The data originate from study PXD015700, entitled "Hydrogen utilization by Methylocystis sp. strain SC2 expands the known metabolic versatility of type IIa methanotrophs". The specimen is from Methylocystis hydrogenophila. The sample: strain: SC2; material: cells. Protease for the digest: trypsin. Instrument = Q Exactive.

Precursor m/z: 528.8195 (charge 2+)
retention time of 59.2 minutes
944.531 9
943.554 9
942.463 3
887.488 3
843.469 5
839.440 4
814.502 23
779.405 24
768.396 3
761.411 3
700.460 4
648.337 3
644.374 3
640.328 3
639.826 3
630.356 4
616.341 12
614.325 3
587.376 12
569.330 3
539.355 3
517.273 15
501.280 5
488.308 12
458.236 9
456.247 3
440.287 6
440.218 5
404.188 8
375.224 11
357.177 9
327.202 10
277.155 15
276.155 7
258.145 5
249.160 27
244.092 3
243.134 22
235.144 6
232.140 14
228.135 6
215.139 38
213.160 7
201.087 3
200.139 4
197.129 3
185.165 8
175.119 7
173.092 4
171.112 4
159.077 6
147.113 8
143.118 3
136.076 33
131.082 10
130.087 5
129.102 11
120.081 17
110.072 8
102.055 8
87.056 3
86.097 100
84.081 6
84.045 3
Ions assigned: 147.11 y1 +K | 276.16 y2 +E | 375.22 y3 +V | 488.31 y4 +I | 587.38 y5 +V | 700.46 y6 +L | 814.50 y7 +N | 943.55 y8 +E | 243.13 b2 +LE | 357.18 b3 +N | 569.33 b5 +LV | 129.10 y1-18 | 130.09 y1-17 | 258.15 y2-18 | 215.14 a2 | 185.17 internal LV-28 | 200.14 internal NL-28 | 213.16 internal LV | 228.14 internal NL | 244.09 internal EN | 327.20 internal NLV | 440.29 internal NLVI | 456.25 internal ENLV | 84.05 imm(E-18) | 84.08 imm(K-17) | 86.10 imm(L/I) | 87.06 imm(N) | 102.06 imm(E)
Match: LENLVIVEK
Assignment confidence: 99%
Other contenders: none close
Modifications: none | Formula: C48H85N11O15 | Calculated mass: 1055.6227 Da | Explained intensity: 55%